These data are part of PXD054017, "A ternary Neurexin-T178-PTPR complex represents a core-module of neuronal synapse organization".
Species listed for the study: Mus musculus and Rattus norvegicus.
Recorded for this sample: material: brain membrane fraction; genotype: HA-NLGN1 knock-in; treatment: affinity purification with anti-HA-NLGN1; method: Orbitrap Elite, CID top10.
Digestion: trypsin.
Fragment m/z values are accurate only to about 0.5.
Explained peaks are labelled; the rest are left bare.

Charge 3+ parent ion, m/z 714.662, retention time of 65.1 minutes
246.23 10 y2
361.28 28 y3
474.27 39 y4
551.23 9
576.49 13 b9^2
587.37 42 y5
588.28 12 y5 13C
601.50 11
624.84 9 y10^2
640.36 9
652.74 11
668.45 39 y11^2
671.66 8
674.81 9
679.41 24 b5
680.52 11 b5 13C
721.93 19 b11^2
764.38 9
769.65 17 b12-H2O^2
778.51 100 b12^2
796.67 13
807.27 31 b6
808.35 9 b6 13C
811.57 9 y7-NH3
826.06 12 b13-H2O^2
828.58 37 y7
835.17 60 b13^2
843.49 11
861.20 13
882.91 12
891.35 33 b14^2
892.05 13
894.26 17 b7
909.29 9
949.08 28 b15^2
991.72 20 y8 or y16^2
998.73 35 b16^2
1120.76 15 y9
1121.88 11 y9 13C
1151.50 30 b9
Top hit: C(+57.02)EMEQ(+0.98)QSQEYQILLDVK
Est. probability: 60%
Alternatives: C(+57.02)EMEQQ(+0.98)SQEYQILLDVK (25%)
Taxon: Homo sapiens